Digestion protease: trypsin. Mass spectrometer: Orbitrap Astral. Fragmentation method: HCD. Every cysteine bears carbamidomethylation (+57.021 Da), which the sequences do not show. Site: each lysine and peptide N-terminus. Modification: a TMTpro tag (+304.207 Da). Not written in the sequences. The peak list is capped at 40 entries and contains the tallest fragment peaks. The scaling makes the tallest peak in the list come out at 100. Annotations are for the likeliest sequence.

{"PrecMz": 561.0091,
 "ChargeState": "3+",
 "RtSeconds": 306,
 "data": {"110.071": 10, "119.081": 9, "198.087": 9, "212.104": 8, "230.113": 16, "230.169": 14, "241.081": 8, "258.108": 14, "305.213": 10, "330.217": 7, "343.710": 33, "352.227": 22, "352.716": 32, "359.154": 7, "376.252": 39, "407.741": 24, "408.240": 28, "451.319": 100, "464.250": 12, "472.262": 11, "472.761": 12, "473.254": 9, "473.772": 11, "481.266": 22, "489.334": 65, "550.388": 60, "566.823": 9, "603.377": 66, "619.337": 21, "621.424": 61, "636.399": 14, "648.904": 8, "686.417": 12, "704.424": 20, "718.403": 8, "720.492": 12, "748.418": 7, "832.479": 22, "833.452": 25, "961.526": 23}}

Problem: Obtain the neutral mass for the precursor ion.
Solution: A neutral mass of 1680.005 Da follows from (m/z − 1.00728) × 3.

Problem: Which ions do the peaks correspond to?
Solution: y1 +K (451.32), y2 +V (550.39), y3 +A (621.42), y4 +V (720.49), b1 +A (376.25), b2 +I (489.33), b3 +N (603.38), b4 +T (704.42), b5 +Q (832.48), b6 +E (961.53), b4-H2O (686.42), internal TQ-H2O (212.10), internal TQ (230.11), internal QE (258.11), internal TQE (359.15), whole tag (305.21)

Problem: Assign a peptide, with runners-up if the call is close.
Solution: AINTQEVAVK - very high, 99%

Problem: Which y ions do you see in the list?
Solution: y1, y2, y3 and y4.

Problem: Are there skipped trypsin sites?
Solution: No missed sites.

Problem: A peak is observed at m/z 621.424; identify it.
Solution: That's y3 at m/z 621.424, in other words the last 3 residues (AVK), charge 1+.

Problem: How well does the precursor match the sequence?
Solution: Against the calculated m/z of 561.0095, the error is -0.7 ppm.